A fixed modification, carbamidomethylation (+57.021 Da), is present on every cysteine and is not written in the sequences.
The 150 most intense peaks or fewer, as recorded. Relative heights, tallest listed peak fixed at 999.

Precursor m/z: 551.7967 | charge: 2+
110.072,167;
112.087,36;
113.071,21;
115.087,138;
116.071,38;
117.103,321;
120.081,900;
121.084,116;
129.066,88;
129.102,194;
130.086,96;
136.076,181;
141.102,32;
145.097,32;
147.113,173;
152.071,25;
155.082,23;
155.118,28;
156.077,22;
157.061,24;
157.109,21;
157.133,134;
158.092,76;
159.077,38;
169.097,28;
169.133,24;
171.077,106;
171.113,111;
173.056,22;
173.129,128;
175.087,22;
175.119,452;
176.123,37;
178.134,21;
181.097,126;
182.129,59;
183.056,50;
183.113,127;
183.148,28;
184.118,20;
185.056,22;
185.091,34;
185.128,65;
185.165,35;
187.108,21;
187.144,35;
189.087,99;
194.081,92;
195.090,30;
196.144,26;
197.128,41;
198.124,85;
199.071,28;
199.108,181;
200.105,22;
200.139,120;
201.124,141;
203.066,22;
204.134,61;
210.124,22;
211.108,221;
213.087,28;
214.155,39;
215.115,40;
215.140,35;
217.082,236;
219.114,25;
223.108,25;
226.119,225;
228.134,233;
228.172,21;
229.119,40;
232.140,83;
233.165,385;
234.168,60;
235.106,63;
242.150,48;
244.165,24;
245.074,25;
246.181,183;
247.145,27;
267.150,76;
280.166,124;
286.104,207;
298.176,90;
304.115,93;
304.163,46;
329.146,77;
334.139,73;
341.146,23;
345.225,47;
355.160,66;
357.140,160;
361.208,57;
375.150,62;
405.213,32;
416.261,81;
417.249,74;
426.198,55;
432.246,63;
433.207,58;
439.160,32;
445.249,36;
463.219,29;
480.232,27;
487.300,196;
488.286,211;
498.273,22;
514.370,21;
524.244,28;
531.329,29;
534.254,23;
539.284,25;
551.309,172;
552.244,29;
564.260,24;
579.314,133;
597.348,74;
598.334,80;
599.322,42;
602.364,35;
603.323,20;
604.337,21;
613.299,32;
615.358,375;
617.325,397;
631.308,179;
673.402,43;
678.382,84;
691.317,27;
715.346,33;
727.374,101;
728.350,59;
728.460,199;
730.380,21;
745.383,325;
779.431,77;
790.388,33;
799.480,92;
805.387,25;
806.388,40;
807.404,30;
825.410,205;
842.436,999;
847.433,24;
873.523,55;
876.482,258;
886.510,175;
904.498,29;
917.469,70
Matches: {"TDSAIQAALGR": 0.99}
Chemical formula: C45H79N15O17
Error: +0.9 ppm
Intensity explained: 19%
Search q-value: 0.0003
Species: Spodoptera frugiperda
Neutral mass: 1101.579 Da
Residues whose order the peaks leave open: T1-D2
Fragment annotation: Imm-R-17 = 112.087, y(1)-18 = 157.109, y(1)-17 = 158.092, y(1) = 175.119, y(1) M+1 = 176.123, a(2) = 189.087, b(2)-18 = 199.071, y(2)-17 = 215.115, b(2) = 217.082, y(2) = 232.140, b(3)-18 = 286.104, b(3) = 304.115, y(3) = 345.225, b(4)-18 = 357.140, b(4) = 375.150, y(4) = 416.261, y(5) = 487.300, y(6)-17 = 598.334, y(6) = 615.358, y(8) = 799.480, y(9) = 886.510

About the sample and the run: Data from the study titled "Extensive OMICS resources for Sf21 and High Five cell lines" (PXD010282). The study covers Spodoptera frugiperda and Trichoplusia ni. The sample: strain: Sf21; material: cells; extract: tryptic peptides, high pH reversed-phase prefractionated; method: MaxQuant Andromeda peak list, HCD FTMS. The protease used was trypsin. Note that fragments of known charge are reported as if singly charged.